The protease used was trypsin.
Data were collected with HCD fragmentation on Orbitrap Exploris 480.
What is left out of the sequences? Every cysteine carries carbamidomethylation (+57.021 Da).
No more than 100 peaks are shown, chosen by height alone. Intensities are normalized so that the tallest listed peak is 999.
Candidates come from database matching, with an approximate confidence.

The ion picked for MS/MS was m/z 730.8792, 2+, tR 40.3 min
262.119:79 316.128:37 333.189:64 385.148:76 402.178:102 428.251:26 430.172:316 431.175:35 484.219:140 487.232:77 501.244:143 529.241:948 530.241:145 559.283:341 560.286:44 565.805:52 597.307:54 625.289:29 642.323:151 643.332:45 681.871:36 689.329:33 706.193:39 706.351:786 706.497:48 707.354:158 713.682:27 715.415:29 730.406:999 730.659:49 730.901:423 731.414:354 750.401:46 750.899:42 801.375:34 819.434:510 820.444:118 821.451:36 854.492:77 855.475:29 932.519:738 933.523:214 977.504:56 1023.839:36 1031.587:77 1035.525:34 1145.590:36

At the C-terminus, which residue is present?
R, arginine.

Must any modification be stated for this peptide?
Reportable modification: yes; cyclisation to pyroglutamate on the N-terminus.

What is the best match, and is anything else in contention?
  [Gln->pyro-Glu]-QGFNVLIFPEGTR (firm, 99%)

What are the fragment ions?
262.119 is FN internal, 316.128 is b3, 333.189 is y3, 402.178 is a4, 430.172 is b4, 431.175 is b4+i, 501.244 is a5, 529.241 is b5, 530.241 is b5+i, 559.283 is y5, 560.286 is y5+i, 642.323 is b6, 643.332 is b6+i, 689.329 is y6-17, 706.351 is y6, 707.354 is y6+i, 819.434 is y7, 820.444 is y7+i, 821.451 is y7+2i, 932.519 is y8, 933.523 is y8+i, 1031.587 is y9

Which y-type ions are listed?
y3, y5, y6, y7, y8 and y9.